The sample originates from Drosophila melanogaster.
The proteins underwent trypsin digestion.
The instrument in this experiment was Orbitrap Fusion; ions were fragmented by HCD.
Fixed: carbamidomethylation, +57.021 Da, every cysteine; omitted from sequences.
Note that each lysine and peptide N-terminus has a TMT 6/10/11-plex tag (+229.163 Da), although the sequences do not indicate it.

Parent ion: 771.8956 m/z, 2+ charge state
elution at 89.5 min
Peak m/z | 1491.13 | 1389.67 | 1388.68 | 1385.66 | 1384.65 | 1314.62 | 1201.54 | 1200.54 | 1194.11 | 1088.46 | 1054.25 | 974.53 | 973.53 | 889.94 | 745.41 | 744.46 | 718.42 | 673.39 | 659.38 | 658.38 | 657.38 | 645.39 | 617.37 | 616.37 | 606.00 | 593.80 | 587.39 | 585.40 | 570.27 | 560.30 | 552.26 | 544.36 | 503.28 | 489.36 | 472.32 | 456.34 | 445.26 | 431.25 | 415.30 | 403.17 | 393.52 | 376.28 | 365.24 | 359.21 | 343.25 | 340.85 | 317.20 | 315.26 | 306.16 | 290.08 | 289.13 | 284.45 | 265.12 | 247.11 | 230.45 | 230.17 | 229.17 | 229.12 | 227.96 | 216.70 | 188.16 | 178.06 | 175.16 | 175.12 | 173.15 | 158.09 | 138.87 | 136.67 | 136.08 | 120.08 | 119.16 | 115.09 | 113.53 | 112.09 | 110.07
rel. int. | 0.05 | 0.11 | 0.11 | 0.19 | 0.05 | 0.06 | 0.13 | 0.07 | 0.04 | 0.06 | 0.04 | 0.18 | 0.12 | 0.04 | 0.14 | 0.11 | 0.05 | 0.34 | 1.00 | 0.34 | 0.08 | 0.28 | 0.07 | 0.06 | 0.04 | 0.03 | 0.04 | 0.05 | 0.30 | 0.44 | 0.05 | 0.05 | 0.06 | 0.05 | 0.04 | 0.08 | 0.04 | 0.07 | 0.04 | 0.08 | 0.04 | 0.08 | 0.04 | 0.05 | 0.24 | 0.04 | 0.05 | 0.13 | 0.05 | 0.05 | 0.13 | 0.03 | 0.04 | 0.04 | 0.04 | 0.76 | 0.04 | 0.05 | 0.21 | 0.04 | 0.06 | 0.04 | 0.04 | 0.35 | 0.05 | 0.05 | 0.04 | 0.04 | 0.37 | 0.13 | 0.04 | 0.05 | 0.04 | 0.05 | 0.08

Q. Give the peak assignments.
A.
imm R-NH3	112.09
imm Y	136.08
y1-NH3	158.09
y1	175.12
intact tag	230.17
y2-NH3	289.13
y2	306.16
a1	315.26
b1	343.25
int LCE	403.17
b2	456.34
y4-H2O	552.26
y4	570.27
b3	616.37
b4	745.41
b6	973.53
y9	1200.54

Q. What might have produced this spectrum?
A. ILCEIDTYMR
Match confidence: confident, 99%

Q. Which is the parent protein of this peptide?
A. protein-serine/threonine phosphatase (PpD3, Q9VH81), residues 234 to 243.

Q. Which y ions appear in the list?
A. y1, y2, y4 and y9.

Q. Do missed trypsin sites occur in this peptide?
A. The peptide contains none.

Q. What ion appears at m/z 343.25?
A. m/z 343.25 = b1; the first residue (I), charge 1+.